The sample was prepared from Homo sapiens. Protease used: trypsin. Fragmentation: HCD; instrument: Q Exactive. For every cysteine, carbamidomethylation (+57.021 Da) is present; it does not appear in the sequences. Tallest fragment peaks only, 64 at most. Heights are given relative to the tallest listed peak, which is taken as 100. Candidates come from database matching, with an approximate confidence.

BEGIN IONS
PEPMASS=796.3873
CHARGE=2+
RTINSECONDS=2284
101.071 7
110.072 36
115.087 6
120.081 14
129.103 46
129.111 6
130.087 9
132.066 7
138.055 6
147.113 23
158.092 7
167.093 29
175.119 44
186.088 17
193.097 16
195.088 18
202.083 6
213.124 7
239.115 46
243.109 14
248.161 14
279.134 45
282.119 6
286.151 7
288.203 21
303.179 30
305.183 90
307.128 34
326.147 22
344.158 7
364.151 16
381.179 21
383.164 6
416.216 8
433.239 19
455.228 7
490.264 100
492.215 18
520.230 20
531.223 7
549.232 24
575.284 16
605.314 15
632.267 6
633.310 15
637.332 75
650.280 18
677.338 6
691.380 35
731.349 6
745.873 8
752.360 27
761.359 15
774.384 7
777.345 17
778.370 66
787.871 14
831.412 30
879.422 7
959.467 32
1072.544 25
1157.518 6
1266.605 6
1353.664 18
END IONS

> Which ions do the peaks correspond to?
175.119: y1 +R
303.179: y2 +Q
575.284: y5 +GSQ
774.384: y7 +QA
831.412: y8 +G
959.467: y9 +Q
1072.544: y10 +I
605.314: y11^2 +H
1266.605: y12 +G
1353.664: y13 +S
677.338: y13^2
745.873: y14^2 +H
239.115: b2 +TH
326.147: b3 +S
383.164: b4 +G
520.230: b5 +H
633.310: b6 +I
761.359: b7 +Q
158.092: y1-NH3
286.151: y2-NH3
787.871: precursor-NH3^2
282.119: int(HSG)
344.158: int(SQQ)
101.071: imm(Q)
110.072: imm(H)

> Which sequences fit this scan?
THSGHIQGQAGSQQR
Confidence: confident
Not ruled out: none found

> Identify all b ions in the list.
b2, b3, b4, b5, b6 and b7.

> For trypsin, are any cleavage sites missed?
None were missed.

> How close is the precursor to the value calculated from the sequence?
Compared with the calculated m/z (796.3878), the error amounts to -0.7 ppm.

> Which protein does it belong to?
Filaggrin-2 (FLG2, Q5D862), residues 2270 to 2284.